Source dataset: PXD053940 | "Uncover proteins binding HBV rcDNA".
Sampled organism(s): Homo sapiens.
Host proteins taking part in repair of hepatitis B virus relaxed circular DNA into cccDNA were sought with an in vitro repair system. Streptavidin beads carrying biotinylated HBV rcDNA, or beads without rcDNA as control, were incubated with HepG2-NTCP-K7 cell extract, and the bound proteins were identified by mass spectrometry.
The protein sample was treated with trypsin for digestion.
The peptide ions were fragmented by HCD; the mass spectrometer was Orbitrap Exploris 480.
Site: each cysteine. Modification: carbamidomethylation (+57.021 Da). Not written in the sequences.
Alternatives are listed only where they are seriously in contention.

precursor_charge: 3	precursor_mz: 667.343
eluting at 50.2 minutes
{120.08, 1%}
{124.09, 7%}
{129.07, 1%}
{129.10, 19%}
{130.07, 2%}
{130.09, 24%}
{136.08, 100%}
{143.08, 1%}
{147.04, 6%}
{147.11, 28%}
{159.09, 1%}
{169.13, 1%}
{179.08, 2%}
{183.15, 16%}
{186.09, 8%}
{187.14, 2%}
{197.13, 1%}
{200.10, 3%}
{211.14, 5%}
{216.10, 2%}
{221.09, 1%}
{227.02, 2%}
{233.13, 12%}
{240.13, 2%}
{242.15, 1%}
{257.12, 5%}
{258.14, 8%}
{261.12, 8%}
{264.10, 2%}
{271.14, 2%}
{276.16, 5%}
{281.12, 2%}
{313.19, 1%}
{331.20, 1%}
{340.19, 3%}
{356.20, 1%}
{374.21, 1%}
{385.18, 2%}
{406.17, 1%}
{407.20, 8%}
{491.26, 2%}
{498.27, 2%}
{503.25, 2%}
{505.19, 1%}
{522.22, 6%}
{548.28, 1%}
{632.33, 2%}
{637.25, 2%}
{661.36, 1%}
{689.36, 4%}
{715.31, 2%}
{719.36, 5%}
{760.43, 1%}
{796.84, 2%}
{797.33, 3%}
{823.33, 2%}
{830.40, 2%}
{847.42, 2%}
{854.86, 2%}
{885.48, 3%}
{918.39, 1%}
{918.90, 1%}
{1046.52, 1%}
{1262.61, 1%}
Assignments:
147.11 → y1
130.09 → y1-NH3
129.10 → y1-H2O
186.09 → b2
257.12 → b3
719.36 → y7
632.33 → y6
385.18 → b4
498.27 → b5
216.10 → int SGA
830.40 → y8-NH3
847.42 → y8
271.14 → int AAQ
1046.52 → y10
313.19 → int AQL
Top hit: [Carbamyl]-AAAQLLQSQAQQSGAQQTK, 85%; or anything else, 15%
Mods: carbamylation on the N-terminus; Monoisotopic mass: 1999.0083 Da; Share of listed intensity explained: 30%; Backbone bonds with an ion: 9 of 18; Species: Homo sapiens; Neutral mass: 1999.007 Da; Residues whose order the peaks leave open: A1-A2, L6-Q9, A10-Q11, G14-T18